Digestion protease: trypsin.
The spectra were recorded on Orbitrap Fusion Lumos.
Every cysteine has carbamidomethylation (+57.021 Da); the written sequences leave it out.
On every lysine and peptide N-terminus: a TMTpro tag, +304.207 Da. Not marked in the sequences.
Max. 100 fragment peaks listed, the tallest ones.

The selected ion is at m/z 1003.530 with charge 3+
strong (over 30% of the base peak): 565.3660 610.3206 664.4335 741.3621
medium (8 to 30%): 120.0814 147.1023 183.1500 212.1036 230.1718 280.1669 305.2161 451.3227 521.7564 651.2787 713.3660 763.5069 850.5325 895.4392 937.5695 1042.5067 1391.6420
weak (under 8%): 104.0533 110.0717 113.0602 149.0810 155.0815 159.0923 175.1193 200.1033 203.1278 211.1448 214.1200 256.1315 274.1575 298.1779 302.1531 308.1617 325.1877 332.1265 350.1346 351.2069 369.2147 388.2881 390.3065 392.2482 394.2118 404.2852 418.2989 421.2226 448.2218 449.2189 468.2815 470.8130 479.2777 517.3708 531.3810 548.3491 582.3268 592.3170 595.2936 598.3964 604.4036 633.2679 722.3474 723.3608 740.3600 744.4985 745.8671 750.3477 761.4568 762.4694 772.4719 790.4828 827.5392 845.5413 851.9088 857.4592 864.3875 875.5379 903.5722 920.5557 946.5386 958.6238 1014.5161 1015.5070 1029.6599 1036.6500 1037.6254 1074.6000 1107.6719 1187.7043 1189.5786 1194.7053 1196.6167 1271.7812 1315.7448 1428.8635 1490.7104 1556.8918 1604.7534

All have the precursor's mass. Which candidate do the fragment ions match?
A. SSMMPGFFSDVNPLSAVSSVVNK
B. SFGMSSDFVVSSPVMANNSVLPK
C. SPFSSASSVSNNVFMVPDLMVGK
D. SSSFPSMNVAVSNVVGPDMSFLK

(A)
The matched b and y ions number 19 for A, 2 for B, 2 for C and 4 for D.

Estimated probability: 99%
Annotated peaks: 104.05 is M immonium; 120.08 is F immonium; 155.08 is PG internal; 183.15 is PL-CO internal; 211.14 is PL internal; 212.10 is NP internal; 214.12 is VN internal; 280.17 is PLS-H2O internal; 298.18 is PLS internal; 302.15 is PGF internal; 305.22 is intact tag; 325.19 is NPL internal; 332.13 is FSD-H2O internal; 350.13 is FSD internal; 369.21 is PLSA internal; 392.25 is b(1); 449.22 is PGFF internal; 451.32 is y(1); 468.28 is PLSAV internal; 479.28 is b(2); 565.37 is y(2); 582.33 is a(3); 592.32 is b(3)-H2O; 610.32 is b(3); 651.28 is PGFFSD internal; 664.43 is y(3); 713.37 is a(4); 723.36 is b(4)-H2O; 741.36 is b(4); 763.51 is y(4); 850.53 is y(5); 895.44 is b(6); 937.57 is y(6); 1014.52 is a(7); 1036.65 is y(7); 1042.51 is b(7); 1107.67 is y(8); 1189.58 is b(8); 1194.71 is y(9); 1391.64 is b(10); 1490.71 is b(11); 1604.75 is b(12)